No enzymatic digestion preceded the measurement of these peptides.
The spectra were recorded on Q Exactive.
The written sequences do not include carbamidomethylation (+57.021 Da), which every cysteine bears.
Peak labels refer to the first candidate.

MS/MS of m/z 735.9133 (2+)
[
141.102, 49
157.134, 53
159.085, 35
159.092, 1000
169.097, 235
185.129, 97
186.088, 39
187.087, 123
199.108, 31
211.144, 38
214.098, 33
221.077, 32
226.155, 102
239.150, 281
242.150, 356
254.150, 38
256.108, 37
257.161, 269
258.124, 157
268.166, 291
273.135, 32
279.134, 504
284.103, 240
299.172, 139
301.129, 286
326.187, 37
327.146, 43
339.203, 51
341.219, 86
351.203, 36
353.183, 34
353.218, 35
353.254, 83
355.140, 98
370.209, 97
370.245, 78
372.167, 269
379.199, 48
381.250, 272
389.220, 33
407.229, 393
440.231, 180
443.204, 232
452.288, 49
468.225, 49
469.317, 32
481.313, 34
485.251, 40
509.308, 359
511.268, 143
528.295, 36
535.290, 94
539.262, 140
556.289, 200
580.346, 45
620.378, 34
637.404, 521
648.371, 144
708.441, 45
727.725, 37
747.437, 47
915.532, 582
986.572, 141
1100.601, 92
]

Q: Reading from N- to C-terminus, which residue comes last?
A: Tyrosine, Y.

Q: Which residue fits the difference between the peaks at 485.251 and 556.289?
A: Peak-to-peak difference 71.038; matches alanine (A), residue mass 71.037.

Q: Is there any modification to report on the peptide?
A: None.

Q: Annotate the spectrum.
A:
y2+ 279.134
y3+ 407.229
y4+ 535.290
y5+ 648.371
y6+ 747.437
y8+ 915.532
y9+ 986.572
y10+ 1100.601
b2+ 185.129
b4+ 485.251
b5+ 556.289
y3-H2O+ 389.220
b4-NH3+ 468.225
b5-NH3+ 539.262
a2+ 157.134
a5+ 528.295
internal PAV 268.166
internal APAV 339.203
internal VLQ 341.219
internal LQK 370.245
internal AWN 372.167
internal PAVL 381.250
internal AWNA 443.204
internal VLQK 469.317
internal PAVLQ 509.308
internal PAVLQK 637.404
W immonium 159.092

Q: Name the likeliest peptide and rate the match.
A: LAWNAPAVLQKPY
Posterior probability: 99%

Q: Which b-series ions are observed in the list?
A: b2, b4 and b5.

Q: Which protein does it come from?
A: Urokinase-type plasminogen activator (Plau, P06869, Mus musculus), residues 93 to 105.

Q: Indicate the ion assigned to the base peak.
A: Identity of m/z 159.092: W immonium - the immonium ion of tryptophan.